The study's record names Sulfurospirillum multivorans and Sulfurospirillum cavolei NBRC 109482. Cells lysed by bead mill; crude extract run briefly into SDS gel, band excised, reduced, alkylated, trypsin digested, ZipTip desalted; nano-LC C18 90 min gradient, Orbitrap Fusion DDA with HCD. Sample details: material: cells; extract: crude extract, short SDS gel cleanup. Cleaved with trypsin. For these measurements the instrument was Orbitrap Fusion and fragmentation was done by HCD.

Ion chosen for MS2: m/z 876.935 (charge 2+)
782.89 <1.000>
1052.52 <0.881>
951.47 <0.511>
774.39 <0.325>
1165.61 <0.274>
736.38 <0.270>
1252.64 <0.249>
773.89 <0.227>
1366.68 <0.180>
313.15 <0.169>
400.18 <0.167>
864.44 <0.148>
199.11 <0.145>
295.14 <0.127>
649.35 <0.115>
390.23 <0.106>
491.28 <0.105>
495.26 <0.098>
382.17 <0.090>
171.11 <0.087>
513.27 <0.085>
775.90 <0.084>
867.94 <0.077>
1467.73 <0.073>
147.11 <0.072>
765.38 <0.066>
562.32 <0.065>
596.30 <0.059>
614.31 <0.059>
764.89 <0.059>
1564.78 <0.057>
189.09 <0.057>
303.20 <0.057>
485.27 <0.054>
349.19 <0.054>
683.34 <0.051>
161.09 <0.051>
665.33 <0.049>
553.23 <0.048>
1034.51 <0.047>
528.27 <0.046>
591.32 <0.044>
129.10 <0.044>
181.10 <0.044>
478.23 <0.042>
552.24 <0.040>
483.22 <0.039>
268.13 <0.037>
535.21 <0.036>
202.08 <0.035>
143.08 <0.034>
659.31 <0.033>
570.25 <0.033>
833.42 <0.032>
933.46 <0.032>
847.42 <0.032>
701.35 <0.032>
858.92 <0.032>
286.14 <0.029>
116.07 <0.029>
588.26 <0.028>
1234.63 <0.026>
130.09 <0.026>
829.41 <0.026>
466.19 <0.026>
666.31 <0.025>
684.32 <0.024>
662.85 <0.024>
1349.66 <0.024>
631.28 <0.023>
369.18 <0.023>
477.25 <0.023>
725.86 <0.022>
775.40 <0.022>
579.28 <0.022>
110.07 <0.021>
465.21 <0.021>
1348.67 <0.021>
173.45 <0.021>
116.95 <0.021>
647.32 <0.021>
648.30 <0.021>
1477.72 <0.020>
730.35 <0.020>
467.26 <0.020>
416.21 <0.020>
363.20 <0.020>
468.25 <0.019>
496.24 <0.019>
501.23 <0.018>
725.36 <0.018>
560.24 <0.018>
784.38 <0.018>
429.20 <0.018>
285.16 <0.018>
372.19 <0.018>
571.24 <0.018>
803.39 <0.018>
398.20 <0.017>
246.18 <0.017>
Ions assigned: y1 +K 147.11 | y2 +V 246.18 | y3 +G 303.20 | y4 +S 390.23 | y5 +T 491.28 | y6 +A 562.32 | y7 +S 649.35 | y8 +S 736.38 | y9 +Q 864.44 | y10 +S 951.47 | y11 +T 1052.52 | y12 +L 1165.61 | y13 +S 1252.64 | y14 +N 1366.68 | y15 +T 1467.73 | y16 +P 1564.78 | y16 2+ 782.89 | y17 2+ +T 833.42 | b2 +ST 189.09 | b3 +P 286.14 | b5 +TN 501.23 | b6 +S 588.26 | b7 +L 701.35 | y1-H2O 129.10 | y1-NH3 130.09 | y9-NH3 847.42 | y10-H2O 933.46 | y11-H2O 1034.51 | y13-H2O 1234.63 | y14-H2O 1348.67 | y14-NH3 1349.66 | y15-H2O 2+ 725.36 | y16-H2O 2+ 773.89 | y16-NH3 2+ 774.39 | b3-H2O 268.13 | b4-H2O 369.18 | b5-H2O 483.22 | b6-H2O 570.25 | b6-NH3 571.24 | b7-H2O 683.34 | b7-NH3 684.32 | b8-H2O 784.38 | a2 161.09 | precursor-H2O 2+ 867.94 | internal-TP-CO 171.11 | internal-TP-H2O 181.10 | internal-TP 199.11 | internal-NS 202.08 | internal-PTN-H2O 295.14 | internal-PTN 313.15 | internal-PTNS 400.18 | internal-TNSL 416.21 | internal-PTNSL 513.27 | internal-PTNSLT 614.31 | y15-H2O 2+ M+1 725.86
Top hit: STPTNSLTSQSSATSGVK
Reliability: high
Mods: none; Calculated mass: 1751.8537 Da; Bond coverage: 17 of 17; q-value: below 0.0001; Observed mass: 1751.855 Da; Order not shown by the fragments: none